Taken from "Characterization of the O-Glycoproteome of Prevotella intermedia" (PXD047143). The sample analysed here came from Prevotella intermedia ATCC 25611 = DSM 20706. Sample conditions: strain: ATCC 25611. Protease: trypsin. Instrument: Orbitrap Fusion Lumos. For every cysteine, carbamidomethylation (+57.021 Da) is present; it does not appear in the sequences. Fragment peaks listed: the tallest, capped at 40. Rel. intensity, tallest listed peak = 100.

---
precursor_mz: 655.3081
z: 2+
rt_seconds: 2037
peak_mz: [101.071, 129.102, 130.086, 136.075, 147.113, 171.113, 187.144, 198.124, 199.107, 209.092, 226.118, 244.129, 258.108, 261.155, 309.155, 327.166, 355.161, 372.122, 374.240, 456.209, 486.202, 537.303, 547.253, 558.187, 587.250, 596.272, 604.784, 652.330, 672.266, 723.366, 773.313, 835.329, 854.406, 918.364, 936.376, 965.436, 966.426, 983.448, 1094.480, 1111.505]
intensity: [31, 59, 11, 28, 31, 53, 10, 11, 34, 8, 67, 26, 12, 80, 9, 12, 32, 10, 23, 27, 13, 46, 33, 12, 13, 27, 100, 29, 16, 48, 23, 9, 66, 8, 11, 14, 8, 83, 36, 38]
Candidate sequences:
* TPQEMADYLNK (99%)
Molecular formula: C56H88N14O20S
Precursor error: -0.3 ppm
Bond coverage: 10 of 10
Organism: Prevotella intermedia
Measured neutral mass: 1308.602 Da
Order taken from the database: none
Marked peaks:
| m/z | ion |
|---|---|
| 147.113 | y1 +K |
| 261.155 | y2 +N |
| 374.240 | y3 +L |
| 537.303 | y4 +Y |
| 652.330 | y5 +D |
| 723.366 | y6 +A |
| 854.406 | y7 +M |
| 983.448 | y8 +E |
| 1111.505 | y9 +Q |
| 604.784 | y10(2+) +P |
| 199.107 | b2 +TP |
| 327.166 | b3 +Q |
| 456.209 | b4 +E |
| 587.250 | b5 +M |
| 773.313 | b7 +AD |
| 936.376 | b8 +Y |
| 129.102 | y1-18 |
| 130.086 | y1-17 |
| 244.129 | y2-17 |
| 965.436 | y8-18 |
| 966.426 | y8-17 |
| 1094.480 | y9-17 |
| 547.253 | y9-18(2+) |
| 596.272 | y10-17(2+) |
| 309.155 | b3-18 |
| 918.364 | b8-18 |
| 171.113 | a2 |
| 198.124 | internal PQ-28 |
| 226.118 | internal PQ |
| 258.108 | internal QE |
| 355.161 | internal PQE |
| 486.202 | internal PQEM |
| 672.266 | internal PQEMAD |
| 101.071 | immonium Q |
| 136.075 | immonium Y |